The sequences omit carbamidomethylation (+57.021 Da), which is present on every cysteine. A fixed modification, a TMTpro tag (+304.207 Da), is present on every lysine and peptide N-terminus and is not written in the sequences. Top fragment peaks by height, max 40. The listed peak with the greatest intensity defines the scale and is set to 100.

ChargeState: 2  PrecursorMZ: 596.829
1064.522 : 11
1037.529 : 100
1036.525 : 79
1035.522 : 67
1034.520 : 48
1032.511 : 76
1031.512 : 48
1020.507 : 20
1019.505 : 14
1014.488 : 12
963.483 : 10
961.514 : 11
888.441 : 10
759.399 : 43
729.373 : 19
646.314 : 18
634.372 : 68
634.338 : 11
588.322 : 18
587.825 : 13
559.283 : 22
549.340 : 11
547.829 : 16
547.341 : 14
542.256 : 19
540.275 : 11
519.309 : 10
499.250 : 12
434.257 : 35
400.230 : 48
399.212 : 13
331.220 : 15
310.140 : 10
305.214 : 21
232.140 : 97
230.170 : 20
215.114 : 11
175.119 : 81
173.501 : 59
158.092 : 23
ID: ELSPTEGR
Confidence: very high, 98%
Calculated monoisotopic mass: 1191.6420 Da | Bonds covered: 5 of 7 | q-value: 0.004 | Protein match: Hect domain and RLD 3 (Predicted), isoform CRA_a (Herc3, A6K140) | Position in protein: 829-836
Ions assigned:
175.12  y1 +R
232.14  y2 +G
559.28  y5 +PTE
646.31  y6 +S
759.40  y7 +L
434.26  b1 +E
547.34  b2 +L
634.37  b3 +S
961.51  b6 +PTE
158.09  y1-17
215.11  y2-17
542.26  y5-17
587.83  prec-18^2+
305.21  tag ion
588.32  prec-18^2+ M+1

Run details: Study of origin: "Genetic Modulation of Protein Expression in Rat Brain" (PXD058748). The sample was taken from Rattus norvegicus. Whole brain lysed in urea, Lys-C and trypsin digestion, 11-plex or 16-plex TMT labelling, offline basic reversed-phase fractionation, acidic LC-MS/MS on Orbitrap Fusion. Sample conditions: material: whole brain. Cleavage enzyme: trypsin. Spectra were acquired by HCD fragmentation; the instrument was Orbitrap Fusion.